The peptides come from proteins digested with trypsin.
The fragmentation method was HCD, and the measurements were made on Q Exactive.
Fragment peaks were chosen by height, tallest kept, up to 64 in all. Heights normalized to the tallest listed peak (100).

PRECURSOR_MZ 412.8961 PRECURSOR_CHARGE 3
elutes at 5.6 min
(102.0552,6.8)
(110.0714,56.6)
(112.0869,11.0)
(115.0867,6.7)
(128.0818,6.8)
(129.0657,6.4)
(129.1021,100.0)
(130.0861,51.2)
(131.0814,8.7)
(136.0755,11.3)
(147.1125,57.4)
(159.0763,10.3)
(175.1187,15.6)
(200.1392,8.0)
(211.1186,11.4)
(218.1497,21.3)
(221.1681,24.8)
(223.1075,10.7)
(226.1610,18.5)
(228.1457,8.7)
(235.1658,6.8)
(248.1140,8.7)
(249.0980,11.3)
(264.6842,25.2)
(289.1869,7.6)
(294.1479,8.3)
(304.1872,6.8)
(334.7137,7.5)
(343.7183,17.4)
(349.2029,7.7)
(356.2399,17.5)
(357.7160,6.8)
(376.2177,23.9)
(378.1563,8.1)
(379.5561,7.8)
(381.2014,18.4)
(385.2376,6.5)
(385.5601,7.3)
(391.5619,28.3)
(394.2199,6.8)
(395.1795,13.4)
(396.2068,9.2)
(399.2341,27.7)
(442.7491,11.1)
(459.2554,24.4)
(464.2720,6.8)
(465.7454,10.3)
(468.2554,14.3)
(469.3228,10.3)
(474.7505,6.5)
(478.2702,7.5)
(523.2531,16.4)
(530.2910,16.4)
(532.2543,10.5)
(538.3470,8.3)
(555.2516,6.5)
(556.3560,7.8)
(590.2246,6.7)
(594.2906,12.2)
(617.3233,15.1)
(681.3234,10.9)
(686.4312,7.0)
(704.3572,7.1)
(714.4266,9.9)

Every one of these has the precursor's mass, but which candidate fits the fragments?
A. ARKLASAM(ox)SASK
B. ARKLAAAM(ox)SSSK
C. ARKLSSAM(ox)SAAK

The answer is ARKLSSAM(ox)SAAK, option C. Number of matched b and y ions: 5 for A, 6 for B and 15 for C.

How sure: 99%
Ions assigned: 147.1125: y1 | 218.1497: y2 | 289.1869: y3 | 376.2177: y4 | 523.2531: y5 | 594.2906: y6 | 681.3234: y7 | 228.1457: b2 | 356.2399: b3 | 469.3228: b4 | 235.1658: b4^2 | 556.3560: b5 | 714.4266: b7 | 357.7160: b7^2 | 474.7505: b9^2 | 129.1021: y1-H2O | 130.0861: y1-NH3 | 200.1392: y2-H2O | 459.2554: y5-CH4SO | 530.2910: y6-CH4SO | 617.3233: y7-CH4SO | 704.3572: y8-CH4SO | 211.1186: b2-NH3 | 226.1610: b4-H2O^2 | 538.3470: b5-H2O | 349.2029: b7-NH3^2 | 465.7454: b9-H2O^2 | 686.4312: a7 | 391.5619: p-CH4SO^3 | 112.0869: imm R-NH3